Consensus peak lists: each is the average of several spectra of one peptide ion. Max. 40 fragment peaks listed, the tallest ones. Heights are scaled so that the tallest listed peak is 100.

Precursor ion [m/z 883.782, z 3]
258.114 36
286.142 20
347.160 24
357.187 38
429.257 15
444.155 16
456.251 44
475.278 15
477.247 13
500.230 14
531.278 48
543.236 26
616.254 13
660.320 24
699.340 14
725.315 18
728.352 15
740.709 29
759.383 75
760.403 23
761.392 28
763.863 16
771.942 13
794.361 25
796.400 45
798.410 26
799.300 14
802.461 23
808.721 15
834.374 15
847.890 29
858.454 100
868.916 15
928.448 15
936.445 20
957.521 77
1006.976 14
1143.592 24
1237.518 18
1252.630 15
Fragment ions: y3+ at 347.16, y5+ at 531.28, y6+ at 660.32, y7+ at 759.38, y8+ at 858.45, y9+ at 957.52, y11+ at 1143.59, b2+ at 258.11, b3+ at 357.19, b4+ at 456.25, b7+ at 796.40
Rank 1: WAVVPGWGPVAEAADDAVVVELADGR - highly likely, 90%
Modified residues: none; Theoretical neutral mass: 2648.3235 Da; Explained intensity: 50%; Backbone bonds with an ion: 11 of 25; From protein: Rubisco accumulation factor 1, chloroplastic (RAF1, B4FR29); Location: 361-386; Organism: Zea mays

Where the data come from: Derived from Zea mays. The experiment used CID for fragmentation.